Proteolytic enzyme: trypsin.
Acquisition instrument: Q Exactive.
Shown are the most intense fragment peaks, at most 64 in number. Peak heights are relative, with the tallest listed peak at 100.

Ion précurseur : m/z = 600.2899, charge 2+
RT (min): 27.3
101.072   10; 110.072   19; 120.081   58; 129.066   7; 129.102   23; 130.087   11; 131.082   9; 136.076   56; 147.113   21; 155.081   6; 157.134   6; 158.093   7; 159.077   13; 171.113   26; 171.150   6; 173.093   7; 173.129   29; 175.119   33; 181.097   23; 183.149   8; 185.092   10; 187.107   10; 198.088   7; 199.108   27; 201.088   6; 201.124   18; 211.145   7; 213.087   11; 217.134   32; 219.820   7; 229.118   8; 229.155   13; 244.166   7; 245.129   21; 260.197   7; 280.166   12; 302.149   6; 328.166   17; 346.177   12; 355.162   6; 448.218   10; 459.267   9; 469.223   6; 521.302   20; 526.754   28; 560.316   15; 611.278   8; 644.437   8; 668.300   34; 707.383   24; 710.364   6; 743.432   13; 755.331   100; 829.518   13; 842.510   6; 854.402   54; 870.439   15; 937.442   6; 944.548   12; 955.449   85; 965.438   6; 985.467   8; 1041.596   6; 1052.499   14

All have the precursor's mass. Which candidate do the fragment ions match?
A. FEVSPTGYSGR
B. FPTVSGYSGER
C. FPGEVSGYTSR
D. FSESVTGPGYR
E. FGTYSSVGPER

(B)
Matching b and y ions: 3 for A, 11 for B, 6 for C, 3 for D and 3 for E.

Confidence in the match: 99%
Fragment ions: {"y1": 175.119, "y4": 448.218, "y5": 611.278, "y6": 668.300, "y7": 755.331, "y8": 854.402, "y9": 955.449, "y10": 1052.499, "y10++": 526.754, "b2": 245.129, "b3": 346.177, "y1-NH3": 158.093, "y9-H2O": 937.442, "y9-H2O++": 469.223, "b3-H2O": 328.166, "a2": 217.134, "int. PT-CO": 171.113, "int. TV-CO": 173.129, "int. PT-H2O": 181.097, "int. VS": 187.107, "int. PT": 199.108, "int. TV": 201.124, "imm F": 120.081, "imm Y": 136.076}